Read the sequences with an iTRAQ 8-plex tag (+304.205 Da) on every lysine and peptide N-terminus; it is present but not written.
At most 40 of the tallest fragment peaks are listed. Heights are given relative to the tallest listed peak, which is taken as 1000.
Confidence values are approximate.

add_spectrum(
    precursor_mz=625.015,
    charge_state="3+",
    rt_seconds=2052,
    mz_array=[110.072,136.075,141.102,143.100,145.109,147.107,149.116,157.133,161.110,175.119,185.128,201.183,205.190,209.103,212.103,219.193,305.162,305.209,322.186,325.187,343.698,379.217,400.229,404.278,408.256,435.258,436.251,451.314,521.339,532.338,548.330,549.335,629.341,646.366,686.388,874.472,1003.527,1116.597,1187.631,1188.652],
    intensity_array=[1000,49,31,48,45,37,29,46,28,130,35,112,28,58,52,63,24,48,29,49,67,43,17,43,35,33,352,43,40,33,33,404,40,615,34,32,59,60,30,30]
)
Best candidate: MIHALELDPNLFR (0.99)
Mods: only the fixed ones
Theoretical neutral mass: 1872.0234 Da
Matched intensity: 82%
Order not fixed by the main ion series: L7-D8, P9-L11
Interpreted peaks: 175.119 [y1]; 322.186 [y2]; 646.366 [y5]; 874.472 [y7]; 1003.527 [y8]; 1116.597 [y9]; 1187.631 [y10]; 436.251 [b1]; 549.335 [b2]; 686.388 [b3]; 343.698 [b3^2]; 379.217 [b4^2]; 305.162 [y2-NH3]; 629.341 [y5-NH3]; 408.256 [a1]; 521.339 [a2]; 157.133 [internal AL-CO]; 185.128 [internal AL]; 209.103 [internal HA]; 212.103 [internal PN]; 325.187 [internal PNL]; 110.072 [immonium H]; 305.209 [whole tag]

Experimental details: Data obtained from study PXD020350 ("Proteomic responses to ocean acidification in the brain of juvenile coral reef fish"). Species: Acanthochromis polyacanthus. The study examines how elevated CO2 (short-term, long-term developmental and inter-generational exposure) affects the brain proteome of 5-week-old juvenile spiny damselfish whose parents were either behaviourally sensitive or tolerant to elevated CO2. Pools of three brains per treatment and parental phenotype were labelled with iTRAQ 8-plex, giving two experiments (two family lines) each mixing four CO2 treatments for two parental phenotypes. Sample details: material: whole brain; time: juvenile, 5 weeks old; extract: protein, tryptic peptides, SCX fractionated; mixed channels: control and elevated CO2 (short-term, long-term, inter-generational) for sensitive and tolerant parental phenotypes. Proteolysis: trypsin. Measured on Q Exactive HF.